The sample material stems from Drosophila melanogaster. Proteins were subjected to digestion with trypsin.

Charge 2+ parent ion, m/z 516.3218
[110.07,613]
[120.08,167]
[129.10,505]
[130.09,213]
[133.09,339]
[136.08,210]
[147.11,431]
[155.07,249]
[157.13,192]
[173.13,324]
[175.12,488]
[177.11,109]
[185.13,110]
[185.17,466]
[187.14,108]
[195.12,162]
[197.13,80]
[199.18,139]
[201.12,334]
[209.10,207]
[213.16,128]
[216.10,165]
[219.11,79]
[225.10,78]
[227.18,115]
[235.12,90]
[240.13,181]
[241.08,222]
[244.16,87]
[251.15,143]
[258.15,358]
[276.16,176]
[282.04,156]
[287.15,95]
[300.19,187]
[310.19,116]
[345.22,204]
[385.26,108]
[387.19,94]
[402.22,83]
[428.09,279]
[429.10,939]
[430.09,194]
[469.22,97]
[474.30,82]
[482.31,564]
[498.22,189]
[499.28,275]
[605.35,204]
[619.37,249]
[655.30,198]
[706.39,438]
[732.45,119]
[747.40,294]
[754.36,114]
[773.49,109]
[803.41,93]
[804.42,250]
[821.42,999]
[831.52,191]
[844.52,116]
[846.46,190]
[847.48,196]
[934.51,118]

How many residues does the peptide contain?
The peptide is 9 residues long.

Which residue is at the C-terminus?
Residue: arginine (R).

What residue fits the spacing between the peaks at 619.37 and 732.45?
Between the peaks lies a gap of 113.08, matching leucine or isoleucine (L/I), for which the residue mass is 113.08.

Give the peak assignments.
175.12 [y1 +R] | 385.26 [y3 +LP] | 482.31 [y4 +P] | 619.37 [y5 +H] | 310.19 [y5²⁺] | 732.45 [y6 +L] | 831.52 [y7 +V] | 201.12 [b2 +SI] | 300.19 [b3 +V] | 173.13 [a2] | 110.07 [imm H]

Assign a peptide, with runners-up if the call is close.
SIVLHPLPR (confidence 99%)

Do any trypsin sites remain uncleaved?
No, none.

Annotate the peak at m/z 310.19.
mz=310.19; ion=y5²⁺; description=the last 5 residues (HPLPR), charge 2+

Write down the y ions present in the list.
y1, y3, y4, y5, y6 and y7.

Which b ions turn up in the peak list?
b2 and b3.